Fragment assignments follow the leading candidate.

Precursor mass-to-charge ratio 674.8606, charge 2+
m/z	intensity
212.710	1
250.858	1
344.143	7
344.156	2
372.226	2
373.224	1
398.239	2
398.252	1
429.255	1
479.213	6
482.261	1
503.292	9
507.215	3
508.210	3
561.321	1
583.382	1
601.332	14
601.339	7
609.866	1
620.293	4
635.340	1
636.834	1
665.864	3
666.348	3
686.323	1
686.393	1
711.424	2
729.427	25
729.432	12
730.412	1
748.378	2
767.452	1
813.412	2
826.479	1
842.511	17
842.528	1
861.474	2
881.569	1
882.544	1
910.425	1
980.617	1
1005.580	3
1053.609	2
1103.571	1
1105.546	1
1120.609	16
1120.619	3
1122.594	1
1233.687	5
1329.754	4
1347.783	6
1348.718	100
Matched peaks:
mz,ion
372.226,y4
601.332,y6 +TQ
729.427,y7 +K
842.511,y8 +L
1005.580,y9 +Y
503.292,y9++
1120.609,y10 +D
1233.687,y11 +L
344.143,b3 +N[Deamidated]LD
507.215,b4 +Y
620.293,b5 +L
1105.546,b10
711.424,y7-H2O
1103.571,y10-NH3
479.213,a4
665.864,precursor-H2O++
666.348,precursor-NH3++
1348.718,precursor
Call: N[Deamidated]LDYLKTQAGPK (confident)
Mods: deamidation on N1 | Error: +2.4 ppm | Cleavages seen: 8 of 11 | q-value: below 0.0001 | Observed mass: 1347.707 Da | Stretches of unproven order: T7-Q8, A9-G10, P11-K12

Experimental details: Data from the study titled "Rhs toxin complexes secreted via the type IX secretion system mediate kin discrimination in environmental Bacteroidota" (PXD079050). Biological source: Chryseobacterium nematophagum. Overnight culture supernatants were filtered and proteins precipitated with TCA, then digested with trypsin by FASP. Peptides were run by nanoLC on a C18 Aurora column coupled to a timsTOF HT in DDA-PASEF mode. The sample: material: culture supernatant (secreted proteins); genotype: wild type; time: overnight culture; extract: TCA precipitation. Digestion protease: trypsin. MS used: timsTOF HT.